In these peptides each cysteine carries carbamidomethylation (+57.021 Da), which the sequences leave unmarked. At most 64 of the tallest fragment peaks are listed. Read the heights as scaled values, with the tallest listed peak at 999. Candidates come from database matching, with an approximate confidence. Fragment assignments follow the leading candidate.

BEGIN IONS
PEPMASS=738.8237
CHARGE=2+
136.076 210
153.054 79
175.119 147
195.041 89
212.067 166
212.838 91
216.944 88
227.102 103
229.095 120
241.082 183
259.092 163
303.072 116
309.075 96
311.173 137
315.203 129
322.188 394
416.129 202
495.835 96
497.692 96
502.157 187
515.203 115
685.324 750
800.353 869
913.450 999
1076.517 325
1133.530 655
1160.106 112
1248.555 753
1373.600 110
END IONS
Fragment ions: {"y1 +R": 175.119, "y2 +F": 322.188, "y5 +YAE": 685.324, "y6 +D": 800.353, "y7 +I": 913.450, "y8 +Y": 1076.517, "y9 +G": 1133.530, "y10 +D": 1248.555, "b2 +NN": 229.095, "b2-17": 212.067, "Y immonium": 136.076}
Candidates:
#1 NNDGYIDYAEFR, probability 99%
Modified residues: none; Chemical formula: C65H89N17O23; Bonds covered: 8 of 11; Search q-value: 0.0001; Protein match: Multiple coagulation factor deficiency protein 2 homolog isoform X4 (LOC113509022, A0A7E5X4C5); Order taken from the database: Y8-E10

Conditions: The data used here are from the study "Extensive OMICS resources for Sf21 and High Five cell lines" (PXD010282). The study's record names Spodoptera frugiperda and Trichoplusia ni. The sample: strain: High Five; material: cells; extract: tryptic peptides, high pH reversed-phase prefractionated; method: MaxQuant Andromeda peak list, HCD FTMS. Digestion: trypsin. Fragment m/z values are singly charged equivalents where a charge could be assigned, and as recorded otherwise.